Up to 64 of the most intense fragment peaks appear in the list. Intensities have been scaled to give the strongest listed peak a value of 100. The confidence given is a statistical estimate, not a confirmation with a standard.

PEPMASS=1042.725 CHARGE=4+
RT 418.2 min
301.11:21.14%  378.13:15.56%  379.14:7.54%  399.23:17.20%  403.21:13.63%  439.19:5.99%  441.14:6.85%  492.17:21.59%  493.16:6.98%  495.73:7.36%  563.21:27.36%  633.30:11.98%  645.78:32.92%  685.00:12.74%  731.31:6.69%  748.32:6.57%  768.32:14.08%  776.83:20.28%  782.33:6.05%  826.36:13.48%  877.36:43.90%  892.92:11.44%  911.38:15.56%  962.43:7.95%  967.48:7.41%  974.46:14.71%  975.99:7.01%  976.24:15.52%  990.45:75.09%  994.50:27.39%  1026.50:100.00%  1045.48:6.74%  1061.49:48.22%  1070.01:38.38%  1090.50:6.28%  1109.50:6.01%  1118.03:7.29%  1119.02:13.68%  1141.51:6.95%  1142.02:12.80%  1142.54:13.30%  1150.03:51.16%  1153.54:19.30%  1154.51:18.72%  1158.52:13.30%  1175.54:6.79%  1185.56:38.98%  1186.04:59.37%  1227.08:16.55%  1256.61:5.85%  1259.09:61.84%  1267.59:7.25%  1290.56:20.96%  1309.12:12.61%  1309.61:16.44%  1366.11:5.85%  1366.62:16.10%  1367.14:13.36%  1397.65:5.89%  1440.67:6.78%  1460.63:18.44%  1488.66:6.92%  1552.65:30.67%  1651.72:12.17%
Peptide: RLESM(+15.99)DEIANDFDVFAC(+57.02)SPGLGAFELLKDETM(+15.99)MPMR (prob. 0.50); alternatively RLESM(+15.99)DEIANDFDVFAC(+57.02)SPGLGAFELLKDETMM(+15.99)PMR (prob. 0.45)
Too few site-determining ions to place the modification firmly.
Measured neutral mass: 4166.871 Da
Identified fragments under the best match: 1026.50 = y18++, 990.45 = b8+, 1259.09 = y22++, 1150.03 = y20++, 1061.49 = b9+, 877.36 = b7+, 1185.56 = y21++, 1070.01 = y19++, 645.78 = b11++, 1552.65 = b13+, 994.50 = y18-CH4SO++, 492.17 = internal-NDFD, 301.11 = internal-AND, 1290.56 = b11+, 776.83 = b13++, 1154.51 = y9+, 399.23 = b3+, 1227.08 = y22-CH4SO++, 1366.62 = y24++ isotope, 378.13 = internal-DFD, 911.38 = y7+, 768.32 = b13-NH3++, 403.21 = y3+, 826.36 = b14++, 1158.52 = b10-NH3+, 1142.02 = y20-NH3++ isotope, 1651.72 = b14+, 633.30 = b5+, 892.92 = y15++, 379.14 = internal-FAC(+57.02), 495.73 = b8++, 1118.03 = y20-CH4SO++, 1267.59 = y10+, 1141.51 = y20-NH3++, 1488.66 = y26-NH3++, 1175.54 = b10+, 731.31 = b6-NH3+, 748.32 = b6+, 1090.50 = y9-CH4SO+, 782.33 = y6+, 439.19 = b7++, 1366.11 = y24++

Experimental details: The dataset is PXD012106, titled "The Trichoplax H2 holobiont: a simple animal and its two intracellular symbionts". Species: Trichoplax sp. H2. Sample details: material: whole animals. enzyme=trypsin. Measured on Q Exactive (HCD).